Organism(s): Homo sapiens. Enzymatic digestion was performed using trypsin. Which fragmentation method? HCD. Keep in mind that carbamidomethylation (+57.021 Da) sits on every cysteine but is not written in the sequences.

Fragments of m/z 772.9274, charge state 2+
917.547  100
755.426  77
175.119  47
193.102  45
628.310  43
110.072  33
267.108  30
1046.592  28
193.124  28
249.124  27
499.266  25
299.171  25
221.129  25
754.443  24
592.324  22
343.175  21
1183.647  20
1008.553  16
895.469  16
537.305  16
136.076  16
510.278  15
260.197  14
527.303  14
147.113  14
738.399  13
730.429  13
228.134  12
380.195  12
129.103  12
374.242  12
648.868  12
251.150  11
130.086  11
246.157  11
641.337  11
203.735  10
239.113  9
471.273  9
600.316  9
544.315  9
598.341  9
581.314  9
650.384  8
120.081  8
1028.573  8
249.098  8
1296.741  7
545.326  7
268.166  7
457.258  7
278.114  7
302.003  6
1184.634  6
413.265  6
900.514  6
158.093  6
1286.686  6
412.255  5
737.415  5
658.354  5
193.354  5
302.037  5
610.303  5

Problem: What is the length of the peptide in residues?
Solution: Length: 13 residues.

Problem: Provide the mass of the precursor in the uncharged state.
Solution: The neutral mass is 1543.840 Da, from (m/z − 1.00728) × 2.

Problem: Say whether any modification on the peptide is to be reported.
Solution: No reportable modification.

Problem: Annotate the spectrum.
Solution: [(110.072, "imm(H)"), (120.081, "imm(F)"), (129.103, "y(1)-H2O"), (130.086, "y(1)-NH3"), (136.076, "imm(Y)"), (147.113, "y(1)"), (221.129, "a(2)"), (228.134, "int. NL"), (239.113, "int. HE-CO"), (249.098, "int. HE-H2O"), (249.124, "b(2)"), (251.150, "int. LH"), (260.197, "y(2)"), (267.108, "int. HE"), (268.166, "int. PAV"), (278.114, "int. YN"), (374.242, "y(3)"), (380.195, "int. LHE"), (471.273, "a(4)"), (499.266, "b(4)"), (537.305, "y(4)"), (544.315, "int. PAVLY"), (592.324, "y(10)++"), (600.316, "a(5)"), (610.303, "b(5)-H2O"), (628.310, "b(5)"), (648.868, "y(11)++"), (650.384, "y(5)"), (658.354, "int. PAVLYN"), (895.469, "b(8)"), (900.514, "y(8)-NH3"), (917.547, "y(8)"), (1008.553, "b(9)"), (1028.573, "y(9)-H2O"), (1046.592, "y(9)"), (1183.647, "y(10)"), (1296.741, "y(11)")]

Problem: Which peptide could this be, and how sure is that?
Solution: TFLHEPAVLYNLK
Posterior probability: 99%

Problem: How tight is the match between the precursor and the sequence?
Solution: The computed m/z is 772.9272; the error is therefore +0.2 ppm.

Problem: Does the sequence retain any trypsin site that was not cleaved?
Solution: None present.